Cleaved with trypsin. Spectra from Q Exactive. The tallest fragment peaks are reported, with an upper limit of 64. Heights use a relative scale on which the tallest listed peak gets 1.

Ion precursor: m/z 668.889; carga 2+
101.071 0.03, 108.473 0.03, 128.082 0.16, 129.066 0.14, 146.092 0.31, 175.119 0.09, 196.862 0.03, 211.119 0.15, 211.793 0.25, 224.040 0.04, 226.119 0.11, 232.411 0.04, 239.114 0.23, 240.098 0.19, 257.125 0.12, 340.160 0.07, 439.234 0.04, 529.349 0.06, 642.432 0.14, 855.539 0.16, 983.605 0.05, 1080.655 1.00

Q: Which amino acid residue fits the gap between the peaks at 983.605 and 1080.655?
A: Gap of 97.050 observed, consistent with residue mass 97.053 for proline (P).

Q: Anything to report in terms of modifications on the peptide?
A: No reportable modification.

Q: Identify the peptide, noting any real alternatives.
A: QQPQNVLQLLR
How sure: 99%

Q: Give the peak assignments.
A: 1080.655 -> y9; 239.114 -> b2-H2O; 240.098 -> b2-NH3; 855.539 -> y7; 642.432 -> y5; 257.125 -> b2; 226.119 -> QP internal; 175.119 -> y1; 340.160 -> PQN internal; 529.349 -> y4; 983.605 -> y8; 439.234 -> PQNV internal; 101.071 -> a1

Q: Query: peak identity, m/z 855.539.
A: At m/z 855.539: y7, corresponding to the last 7 residues (NVLQLLR), charge 1+.

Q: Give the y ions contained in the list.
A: y1, y4, y5, y7, y8 and y9.

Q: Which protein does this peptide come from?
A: Putative flagellin YvzB (yvzB, O34366), residues 150 to 160; number of other genes with the same peptide: 1.